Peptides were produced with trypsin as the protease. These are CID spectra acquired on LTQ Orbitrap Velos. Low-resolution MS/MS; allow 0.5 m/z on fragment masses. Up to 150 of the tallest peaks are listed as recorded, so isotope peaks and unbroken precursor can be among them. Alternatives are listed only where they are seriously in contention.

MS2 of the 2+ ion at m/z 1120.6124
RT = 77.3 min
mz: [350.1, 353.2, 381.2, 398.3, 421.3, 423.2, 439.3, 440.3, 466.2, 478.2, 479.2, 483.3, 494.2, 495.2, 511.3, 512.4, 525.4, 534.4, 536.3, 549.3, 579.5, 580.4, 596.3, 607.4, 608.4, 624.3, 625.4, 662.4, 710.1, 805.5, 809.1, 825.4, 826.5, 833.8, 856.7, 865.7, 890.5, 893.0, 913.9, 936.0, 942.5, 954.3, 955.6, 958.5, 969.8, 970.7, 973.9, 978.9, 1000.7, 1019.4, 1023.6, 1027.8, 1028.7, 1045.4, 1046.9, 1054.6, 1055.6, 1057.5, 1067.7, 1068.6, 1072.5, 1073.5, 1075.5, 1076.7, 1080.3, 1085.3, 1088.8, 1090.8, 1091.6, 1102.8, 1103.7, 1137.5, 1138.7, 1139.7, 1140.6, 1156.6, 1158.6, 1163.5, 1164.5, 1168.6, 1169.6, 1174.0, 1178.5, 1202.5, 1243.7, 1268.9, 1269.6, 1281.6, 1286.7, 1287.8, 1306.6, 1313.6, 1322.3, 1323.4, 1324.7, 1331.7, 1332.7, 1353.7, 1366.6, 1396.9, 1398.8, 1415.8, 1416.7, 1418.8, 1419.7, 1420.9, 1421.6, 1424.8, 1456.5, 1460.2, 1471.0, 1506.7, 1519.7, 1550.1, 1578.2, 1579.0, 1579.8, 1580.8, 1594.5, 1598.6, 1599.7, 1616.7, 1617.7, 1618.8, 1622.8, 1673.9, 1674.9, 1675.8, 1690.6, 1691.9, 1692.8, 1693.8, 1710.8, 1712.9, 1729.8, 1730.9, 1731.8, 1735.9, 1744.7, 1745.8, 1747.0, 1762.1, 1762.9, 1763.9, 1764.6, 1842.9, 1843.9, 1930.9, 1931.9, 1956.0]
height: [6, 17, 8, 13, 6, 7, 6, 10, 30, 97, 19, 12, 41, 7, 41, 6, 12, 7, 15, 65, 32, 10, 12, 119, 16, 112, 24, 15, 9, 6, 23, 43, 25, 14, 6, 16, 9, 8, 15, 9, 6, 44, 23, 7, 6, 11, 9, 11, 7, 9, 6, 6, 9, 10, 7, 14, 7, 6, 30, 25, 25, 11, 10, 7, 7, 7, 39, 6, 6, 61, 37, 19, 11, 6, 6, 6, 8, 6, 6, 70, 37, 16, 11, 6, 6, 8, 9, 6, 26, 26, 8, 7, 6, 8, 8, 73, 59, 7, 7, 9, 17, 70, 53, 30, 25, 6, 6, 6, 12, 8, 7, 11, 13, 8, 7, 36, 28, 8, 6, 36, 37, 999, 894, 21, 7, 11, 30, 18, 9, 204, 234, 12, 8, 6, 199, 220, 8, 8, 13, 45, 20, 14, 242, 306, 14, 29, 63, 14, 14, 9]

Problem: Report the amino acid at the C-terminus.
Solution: Lysine, written K.

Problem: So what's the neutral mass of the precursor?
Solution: 2239.210 Da, calculated as (m/z − 1.00728) × 2.

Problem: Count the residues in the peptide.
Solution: Residues: 20.

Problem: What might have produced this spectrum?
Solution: ANVLLLPTSYTLEYLAPAYK [near certain, 99%]

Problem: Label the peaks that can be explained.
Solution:
| m/z | ion |
|---|---|
| 1616.7 | y14 |
| 1617.7 | y14+i |
| 1763.9 | b16+i |
| 1762.9 | b16 |
| 1692.8 | b15+i |
| 1730.9 | y15+i |
| 1691.9 | b15 |
| 1729.8 | y15 |
| 607.4 | b6-NH3 |
| 624.3 | b6 |
| 478.2 | y4 |
| 1331.7 | y11 |
| 1415.8 | b13 |
| 1168.6 | y10 |
| 549.3 | y5 |
| 1332.7 | y11+i |
| 1416.7 | b13+i |
| 1745.8 | b16-NH3 |
| 954.3 | y8 |
| 825.4 | y7 |
| 494.2 | b5-NH3 |
| 511.3 | b5 |
| 1169.6 | y10+i |
| 1579.0 | b14 |
| 1674.9 | b15-NH3 |
| 1418.8 | y12 |
| 1067.7 | y9 |
| 1579.8 | b14+i |
| 1286.7 | b12 |
| 1287.8 | b12+i |
| 1068.6 | y9+i |
| 1072.5 | b10 |
| 1419.7 | y12+i |
| 826.5 | y7+i |
| 625.4 | b6+i |
| 809.1 | y14(2+) |
| 1747.0 | b16-NH3+i |
| 479.2 | y4+i |
| 1675.8 | b15-NH3+i |
| 608.4 | b6-NH3+i |
| 1073.5 | b10+i |
| 495.2 | b5-NH3+i |
| 512.4 | b5+i |

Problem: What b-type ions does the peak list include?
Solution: b5, b6, b10, b12, b13, b14, b15 and b16.